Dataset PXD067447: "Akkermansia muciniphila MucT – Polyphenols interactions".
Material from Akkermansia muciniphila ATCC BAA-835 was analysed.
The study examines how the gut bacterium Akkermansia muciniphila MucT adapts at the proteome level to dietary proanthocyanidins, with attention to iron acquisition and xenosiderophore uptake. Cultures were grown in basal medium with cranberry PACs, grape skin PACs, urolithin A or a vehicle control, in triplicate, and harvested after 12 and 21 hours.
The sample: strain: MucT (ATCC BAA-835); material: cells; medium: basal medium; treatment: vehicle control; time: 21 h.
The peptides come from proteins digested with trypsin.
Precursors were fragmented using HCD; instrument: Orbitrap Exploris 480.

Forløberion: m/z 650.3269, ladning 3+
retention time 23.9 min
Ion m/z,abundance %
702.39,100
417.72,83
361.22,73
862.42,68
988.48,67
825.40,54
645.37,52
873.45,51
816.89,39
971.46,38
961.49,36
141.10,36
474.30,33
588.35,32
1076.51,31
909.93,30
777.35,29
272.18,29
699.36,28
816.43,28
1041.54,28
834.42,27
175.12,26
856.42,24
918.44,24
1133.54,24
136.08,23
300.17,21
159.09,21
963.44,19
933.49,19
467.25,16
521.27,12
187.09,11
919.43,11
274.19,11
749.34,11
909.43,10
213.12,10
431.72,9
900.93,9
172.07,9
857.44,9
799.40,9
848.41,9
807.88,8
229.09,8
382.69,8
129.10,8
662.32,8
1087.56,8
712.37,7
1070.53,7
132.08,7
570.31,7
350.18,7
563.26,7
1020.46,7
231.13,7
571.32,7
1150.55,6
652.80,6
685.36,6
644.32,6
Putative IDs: {"LWNREYVDGNGGNISVR": "secure, 99%"}
Modified residues: none
Error: +1.9 ppm
Matched intensity: 73%
Cleavages seen: 15 of 16
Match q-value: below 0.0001
Organism: Akkermansia muciniphila
Explained peaks: immonium Y at 136.08, immonium W at 159.09, int. GN at 172.07, y1 at 175.12, int. GNG at 229.09, a2 at 272.18, y2 at 274.19, b2 at 300.17, b5++ at 350.18, y3 at 361.22, b6++ at 431.72, y4 at 474.30, int. NREY at 563.26, b4 at 570.31, y5-NH3 at 571.32, y5 at 588.35, p-H2O+++ at 644.32, y6 at 645.37, b11++ at 652.80, y7-NH3 at 685.36, b5 at 699.36, y7 at 702.39, y8 at 816.43, y15-NH3++ at 816.89, y15++ at 825.40, y9-NH3 at 856.42, b6 at 862.42, y9 at 873.45, y16-H2O++ at 909.43, y16-NH3++ at 909.93, y16++ at 918.44, a7 at 933.49, b7 at 961.49, y10-NH3 at 971.46, y10 at 988.48, y11-NH3 at 1070.53, b8 at 1076.51, y11 at 1087.56, b9 at 1133.54